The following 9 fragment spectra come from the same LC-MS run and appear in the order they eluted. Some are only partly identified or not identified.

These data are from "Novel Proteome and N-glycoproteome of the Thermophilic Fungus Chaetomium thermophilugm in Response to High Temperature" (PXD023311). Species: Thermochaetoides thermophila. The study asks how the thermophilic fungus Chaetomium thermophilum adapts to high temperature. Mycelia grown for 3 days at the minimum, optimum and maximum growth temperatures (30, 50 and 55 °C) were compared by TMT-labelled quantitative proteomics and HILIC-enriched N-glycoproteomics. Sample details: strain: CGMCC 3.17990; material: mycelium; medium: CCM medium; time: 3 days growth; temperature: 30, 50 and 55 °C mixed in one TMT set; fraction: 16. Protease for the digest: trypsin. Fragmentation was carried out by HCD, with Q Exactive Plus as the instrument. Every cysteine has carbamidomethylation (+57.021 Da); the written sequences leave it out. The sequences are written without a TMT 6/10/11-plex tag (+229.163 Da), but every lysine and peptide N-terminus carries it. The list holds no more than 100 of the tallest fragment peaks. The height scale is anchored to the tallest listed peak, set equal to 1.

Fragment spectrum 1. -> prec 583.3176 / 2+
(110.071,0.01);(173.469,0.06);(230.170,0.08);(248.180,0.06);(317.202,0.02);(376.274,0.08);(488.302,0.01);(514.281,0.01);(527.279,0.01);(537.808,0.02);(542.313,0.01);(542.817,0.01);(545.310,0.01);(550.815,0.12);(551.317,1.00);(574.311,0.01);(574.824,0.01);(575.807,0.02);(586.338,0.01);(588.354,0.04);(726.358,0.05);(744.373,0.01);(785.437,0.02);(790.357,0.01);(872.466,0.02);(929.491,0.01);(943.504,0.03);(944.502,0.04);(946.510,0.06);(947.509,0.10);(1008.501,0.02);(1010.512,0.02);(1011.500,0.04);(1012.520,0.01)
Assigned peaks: prec-CH4SO++ at 551.317, cleaved tag at 230.170, y1 at 376.274, b6-CH4SO at 726.358, y3 at 588.354, y6-CH4SO at 785.437, b1 at 317.202, prec-H2O++ at 574.311, b4-CH4SO at 514.281, b6 at 790.357
Top hit: SGGM(+15.99)PDK
ID confidence: 40%
Alternatives: something else 60%

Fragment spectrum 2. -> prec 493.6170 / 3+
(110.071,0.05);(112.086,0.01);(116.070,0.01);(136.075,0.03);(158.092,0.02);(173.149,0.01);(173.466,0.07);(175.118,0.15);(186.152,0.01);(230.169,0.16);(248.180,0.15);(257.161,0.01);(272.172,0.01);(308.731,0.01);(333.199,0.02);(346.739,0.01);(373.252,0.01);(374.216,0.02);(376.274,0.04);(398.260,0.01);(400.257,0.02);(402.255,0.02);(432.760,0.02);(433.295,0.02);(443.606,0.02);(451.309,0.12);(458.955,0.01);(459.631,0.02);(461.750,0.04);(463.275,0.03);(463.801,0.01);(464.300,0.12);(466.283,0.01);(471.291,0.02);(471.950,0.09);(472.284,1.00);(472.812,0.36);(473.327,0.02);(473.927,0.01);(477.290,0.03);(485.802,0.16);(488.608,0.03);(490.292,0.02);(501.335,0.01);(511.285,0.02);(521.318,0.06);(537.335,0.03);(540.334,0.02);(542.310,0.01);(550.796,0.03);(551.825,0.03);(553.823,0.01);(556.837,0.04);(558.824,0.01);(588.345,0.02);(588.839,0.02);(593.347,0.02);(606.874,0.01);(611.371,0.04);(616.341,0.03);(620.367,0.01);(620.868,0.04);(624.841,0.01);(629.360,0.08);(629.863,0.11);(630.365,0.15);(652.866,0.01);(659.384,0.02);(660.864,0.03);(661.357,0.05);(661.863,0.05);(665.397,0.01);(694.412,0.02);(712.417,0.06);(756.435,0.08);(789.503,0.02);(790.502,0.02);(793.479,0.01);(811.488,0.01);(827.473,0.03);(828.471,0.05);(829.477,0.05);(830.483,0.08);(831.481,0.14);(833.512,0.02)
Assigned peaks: prec-CH4SO+++ at 472.284, cleaved tag at 230.169, y1 at 175.118, y7++ at 551.825, y5 at 616.341, y1-NH3 at 158.092, y3 at 374.216, b6++ at 588.839, b7++ at 652.866, immonium R-NH3 at 112.086
Top hit: M(+15.99)KELEAQR
ID confidence: 60%
Alternatives: something else 40%

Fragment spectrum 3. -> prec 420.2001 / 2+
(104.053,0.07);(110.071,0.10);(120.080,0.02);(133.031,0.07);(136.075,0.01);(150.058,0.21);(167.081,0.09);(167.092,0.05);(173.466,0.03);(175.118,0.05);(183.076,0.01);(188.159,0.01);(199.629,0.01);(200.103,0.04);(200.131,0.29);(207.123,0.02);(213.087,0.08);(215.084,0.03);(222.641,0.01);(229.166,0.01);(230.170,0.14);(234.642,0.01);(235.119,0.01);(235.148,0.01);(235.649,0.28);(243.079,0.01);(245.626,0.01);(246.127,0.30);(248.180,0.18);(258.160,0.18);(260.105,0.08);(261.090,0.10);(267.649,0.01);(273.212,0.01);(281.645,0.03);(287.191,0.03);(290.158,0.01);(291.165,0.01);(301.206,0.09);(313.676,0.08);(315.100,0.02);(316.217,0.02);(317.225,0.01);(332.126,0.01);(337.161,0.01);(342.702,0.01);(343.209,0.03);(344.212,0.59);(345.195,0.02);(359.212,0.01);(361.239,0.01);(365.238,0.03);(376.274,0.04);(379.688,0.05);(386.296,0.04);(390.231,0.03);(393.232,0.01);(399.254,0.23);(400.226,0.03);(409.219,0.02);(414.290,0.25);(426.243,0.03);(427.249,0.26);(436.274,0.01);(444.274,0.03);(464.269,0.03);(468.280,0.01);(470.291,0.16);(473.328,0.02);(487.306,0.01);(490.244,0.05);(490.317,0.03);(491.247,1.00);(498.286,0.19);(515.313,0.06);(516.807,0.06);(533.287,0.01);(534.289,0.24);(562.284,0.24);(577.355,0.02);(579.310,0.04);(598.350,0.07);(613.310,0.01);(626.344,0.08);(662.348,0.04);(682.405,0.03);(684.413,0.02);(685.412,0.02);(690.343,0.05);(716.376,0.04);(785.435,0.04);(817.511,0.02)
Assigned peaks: none
Top hit: no reliable match

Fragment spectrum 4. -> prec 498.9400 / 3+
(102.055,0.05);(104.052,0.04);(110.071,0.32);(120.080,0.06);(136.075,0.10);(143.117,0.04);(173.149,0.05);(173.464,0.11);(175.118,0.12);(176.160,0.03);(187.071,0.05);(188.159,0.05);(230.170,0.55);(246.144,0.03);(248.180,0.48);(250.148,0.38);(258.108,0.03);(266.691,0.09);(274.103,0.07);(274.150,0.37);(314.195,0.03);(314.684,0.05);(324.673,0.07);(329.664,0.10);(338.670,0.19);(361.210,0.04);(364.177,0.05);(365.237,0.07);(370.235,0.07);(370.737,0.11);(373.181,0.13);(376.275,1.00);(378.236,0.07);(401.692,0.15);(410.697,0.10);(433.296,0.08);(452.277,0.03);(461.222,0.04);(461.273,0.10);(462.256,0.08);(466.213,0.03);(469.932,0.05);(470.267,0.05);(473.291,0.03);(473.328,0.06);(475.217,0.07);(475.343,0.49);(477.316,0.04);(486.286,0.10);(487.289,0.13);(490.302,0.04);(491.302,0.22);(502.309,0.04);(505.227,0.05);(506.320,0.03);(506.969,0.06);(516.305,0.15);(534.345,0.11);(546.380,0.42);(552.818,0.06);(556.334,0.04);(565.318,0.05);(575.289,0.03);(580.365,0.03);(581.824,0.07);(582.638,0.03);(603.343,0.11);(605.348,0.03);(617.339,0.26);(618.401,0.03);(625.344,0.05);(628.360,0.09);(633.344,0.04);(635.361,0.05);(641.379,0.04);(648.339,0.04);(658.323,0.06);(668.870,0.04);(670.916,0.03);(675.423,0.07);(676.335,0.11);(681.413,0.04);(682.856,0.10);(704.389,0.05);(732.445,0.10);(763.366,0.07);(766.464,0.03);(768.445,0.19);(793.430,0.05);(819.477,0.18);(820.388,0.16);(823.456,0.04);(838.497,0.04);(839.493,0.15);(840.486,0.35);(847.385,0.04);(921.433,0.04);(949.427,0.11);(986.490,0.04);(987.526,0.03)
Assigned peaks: y1 at 376.275, cleaved tag at 230.170, y2 at 475.343, y3 at 546.380, b6 at 820.388, b7 at 949.427, y4 at 675.423, immonium E at 102.055, a7 at 921.433
Top hit: TSDEASEAVK
ID confidence: 40%
Alternatives: something else 60%

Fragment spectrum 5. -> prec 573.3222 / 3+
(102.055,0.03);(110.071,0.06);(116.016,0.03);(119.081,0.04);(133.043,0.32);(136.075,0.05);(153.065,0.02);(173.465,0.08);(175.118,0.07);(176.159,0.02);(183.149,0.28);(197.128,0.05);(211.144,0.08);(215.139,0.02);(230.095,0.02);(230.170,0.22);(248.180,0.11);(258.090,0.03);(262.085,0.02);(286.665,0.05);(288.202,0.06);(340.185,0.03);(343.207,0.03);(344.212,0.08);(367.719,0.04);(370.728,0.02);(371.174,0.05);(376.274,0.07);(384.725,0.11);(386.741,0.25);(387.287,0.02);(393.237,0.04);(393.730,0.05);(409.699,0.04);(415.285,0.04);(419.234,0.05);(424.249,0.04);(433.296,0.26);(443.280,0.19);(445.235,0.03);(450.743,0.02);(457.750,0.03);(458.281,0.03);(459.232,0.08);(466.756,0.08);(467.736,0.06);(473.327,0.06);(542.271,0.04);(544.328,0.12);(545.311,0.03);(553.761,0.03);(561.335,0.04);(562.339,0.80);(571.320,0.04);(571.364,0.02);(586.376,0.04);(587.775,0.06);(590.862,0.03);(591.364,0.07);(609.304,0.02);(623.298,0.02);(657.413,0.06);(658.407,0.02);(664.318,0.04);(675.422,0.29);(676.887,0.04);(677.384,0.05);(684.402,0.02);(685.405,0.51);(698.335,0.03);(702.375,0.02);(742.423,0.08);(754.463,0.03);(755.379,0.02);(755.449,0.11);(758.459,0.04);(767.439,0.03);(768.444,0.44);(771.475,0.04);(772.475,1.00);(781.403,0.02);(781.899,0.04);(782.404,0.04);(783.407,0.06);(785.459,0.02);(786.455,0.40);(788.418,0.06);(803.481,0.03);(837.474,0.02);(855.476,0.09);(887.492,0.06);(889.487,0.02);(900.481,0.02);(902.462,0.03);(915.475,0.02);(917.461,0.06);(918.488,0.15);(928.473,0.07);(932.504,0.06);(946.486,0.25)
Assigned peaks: none
Top hit: no peptide assigned

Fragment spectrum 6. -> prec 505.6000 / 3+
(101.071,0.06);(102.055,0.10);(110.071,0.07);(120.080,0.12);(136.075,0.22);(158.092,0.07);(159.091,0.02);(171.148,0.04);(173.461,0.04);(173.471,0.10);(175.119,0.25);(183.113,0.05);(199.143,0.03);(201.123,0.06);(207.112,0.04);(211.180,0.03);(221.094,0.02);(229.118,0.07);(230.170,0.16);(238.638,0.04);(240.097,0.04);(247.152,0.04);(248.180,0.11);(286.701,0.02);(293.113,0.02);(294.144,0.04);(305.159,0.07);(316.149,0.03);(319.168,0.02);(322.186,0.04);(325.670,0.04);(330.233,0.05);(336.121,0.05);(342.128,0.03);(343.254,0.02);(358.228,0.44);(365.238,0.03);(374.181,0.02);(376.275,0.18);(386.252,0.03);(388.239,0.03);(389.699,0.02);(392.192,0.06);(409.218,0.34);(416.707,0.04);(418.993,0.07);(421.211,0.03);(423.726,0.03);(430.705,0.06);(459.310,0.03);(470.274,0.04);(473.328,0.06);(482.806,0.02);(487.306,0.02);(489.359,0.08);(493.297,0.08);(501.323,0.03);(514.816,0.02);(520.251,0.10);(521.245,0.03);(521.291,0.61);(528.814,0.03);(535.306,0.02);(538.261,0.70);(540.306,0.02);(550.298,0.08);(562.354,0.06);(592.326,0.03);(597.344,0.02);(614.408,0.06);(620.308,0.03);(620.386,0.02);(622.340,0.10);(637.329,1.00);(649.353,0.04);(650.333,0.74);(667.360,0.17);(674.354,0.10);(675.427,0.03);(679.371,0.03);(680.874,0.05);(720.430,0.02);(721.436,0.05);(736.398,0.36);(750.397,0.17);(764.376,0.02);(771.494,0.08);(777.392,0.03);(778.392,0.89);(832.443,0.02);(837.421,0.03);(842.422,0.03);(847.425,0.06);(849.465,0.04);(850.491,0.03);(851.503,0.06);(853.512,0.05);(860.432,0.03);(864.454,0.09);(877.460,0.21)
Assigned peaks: none
Top hit: unidentified

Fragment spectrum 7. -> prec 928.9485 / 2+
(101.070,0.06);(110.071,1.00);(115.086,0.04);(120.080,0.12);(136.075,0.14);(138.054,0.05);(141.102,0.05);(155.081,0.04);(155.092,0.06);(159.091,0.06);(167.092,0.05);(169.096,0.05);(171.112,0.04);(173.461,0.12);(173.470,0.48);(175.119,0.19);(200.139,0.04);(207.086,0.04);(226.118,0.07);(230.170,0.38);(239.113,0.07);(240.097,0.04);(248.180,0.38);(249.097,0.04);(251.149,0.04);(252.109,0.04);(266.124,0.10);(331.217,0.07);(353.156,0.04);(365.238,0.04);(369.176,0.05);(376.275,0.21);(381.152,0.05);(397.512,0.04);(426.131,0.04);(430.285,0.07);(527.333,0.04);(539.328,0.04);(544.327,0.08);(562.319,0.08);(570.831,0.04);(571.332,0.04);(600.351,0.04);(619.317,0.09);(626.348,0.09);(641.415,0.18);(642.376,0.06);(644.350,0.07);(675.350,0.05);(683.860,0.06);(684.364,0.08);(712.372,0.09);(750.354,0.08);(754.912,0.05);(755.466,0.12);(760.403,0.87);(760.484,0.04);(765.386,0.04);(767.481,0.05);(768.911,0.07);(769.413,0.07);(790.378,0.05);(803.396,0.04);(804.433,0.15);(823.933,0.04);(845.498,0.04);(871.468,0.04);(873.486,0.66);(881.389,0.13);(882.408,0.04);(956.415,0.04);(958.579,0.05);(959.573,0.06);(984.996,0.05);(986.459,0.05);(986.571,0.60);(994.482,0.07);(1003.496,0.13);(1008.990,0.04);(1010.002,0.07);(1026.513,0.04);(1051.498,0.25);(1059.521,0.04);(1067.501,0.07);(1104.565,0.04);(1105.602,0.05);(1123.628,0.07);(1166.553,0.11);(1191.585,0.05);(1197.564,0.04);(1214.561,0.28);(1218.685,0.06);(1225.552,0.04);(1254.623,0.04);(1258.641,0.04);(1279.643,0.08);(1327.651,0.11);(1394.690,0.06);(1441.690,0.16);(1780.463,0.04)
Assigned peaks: none
Top hit: unidentified

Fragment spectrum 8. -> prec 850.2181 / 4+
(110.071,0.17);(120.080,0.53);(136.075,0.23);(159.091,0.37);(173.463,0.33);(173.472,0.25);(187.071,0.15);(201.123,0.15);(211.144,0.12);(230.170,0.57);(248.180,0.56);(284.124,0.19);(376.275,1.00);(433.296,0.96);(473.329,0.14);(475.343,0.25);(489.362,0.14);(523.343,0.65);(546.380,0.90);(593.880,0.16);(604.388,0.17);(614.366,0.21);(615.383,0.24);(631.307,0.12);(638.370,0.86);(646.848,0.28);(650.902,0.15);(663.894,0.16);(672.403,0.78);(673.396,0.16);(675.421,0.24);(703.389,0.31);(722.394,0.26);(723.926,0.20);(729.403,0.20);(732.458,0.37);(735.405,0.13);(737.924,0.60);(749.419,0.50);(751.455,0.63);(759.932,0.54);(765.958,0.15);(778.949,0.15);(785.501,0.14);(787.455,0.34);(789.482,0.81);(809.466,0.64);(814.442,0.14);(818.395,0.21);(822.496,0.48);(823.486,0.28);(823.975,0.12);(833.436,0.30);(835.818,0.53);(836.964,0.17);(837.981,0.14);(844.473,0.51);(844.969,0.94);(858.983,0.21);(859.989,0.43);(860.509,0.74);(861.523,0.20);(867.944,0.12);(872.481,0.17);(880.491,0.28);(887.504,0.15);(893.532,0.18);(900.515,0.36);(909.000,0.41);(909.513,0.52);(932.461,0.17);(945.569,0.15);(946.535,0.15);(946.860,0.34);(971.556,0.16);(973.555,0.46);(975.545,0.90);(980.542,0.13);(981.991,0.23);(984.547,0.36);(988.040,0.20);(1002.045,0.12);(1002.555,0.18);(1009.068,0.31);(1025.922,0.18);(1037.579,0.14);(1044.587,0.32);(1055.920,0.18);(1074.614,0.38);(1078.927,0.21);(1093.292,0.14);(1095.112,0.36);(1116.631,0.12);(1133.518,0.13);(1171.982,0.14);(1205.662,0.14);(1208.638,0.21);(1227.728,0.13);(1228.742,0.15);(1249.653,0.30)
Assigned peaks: none
Top hit: not identified

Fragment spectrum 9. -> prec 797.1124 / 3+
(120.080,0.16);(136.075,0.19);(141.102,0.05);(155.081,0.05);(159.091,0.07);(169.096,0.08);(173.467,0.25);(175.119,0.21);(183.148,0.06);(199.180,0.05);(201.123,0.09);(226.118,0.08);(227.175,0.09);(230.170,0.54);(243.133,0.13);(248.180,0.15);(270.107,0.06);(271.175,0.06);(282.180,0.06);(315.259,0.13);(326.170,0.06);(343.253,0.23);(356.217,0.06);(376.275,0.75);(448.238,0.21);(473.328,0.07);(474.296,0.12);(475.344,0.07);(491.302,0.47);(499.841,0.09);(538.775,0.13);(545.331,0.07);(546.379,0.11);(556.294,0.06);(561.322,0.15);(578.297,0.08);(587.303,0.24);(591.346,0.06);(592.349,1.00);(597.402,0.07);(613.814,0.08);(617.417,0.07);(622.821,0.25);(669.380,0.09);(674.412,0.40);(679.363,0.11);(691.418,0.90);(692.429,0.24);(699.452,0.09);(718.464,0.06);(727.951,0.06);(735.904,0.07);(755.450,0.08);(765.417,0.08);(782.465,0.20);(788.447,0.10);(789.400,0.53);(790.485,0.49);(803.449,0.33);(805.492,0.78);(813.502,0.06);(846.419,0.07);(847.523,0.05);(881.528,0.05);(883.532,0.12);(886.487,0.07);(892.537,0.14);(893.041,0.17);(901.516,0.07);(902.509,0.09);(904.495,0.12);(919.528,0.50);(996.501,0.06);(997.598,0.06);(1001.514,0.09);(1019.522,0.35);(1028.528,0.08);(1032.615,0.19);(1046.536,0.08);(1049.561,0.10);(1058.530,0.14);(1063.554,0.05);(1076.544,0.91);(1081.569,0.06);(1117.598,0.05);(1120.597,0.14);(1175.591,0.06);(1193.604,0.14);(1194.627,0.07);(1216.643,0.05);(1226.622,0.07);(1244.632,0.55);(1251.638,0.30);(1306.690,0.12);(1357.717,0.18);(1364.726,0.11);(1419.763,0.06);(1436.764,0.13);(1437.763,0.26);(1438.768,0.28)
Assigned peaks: none
Top hit: not identified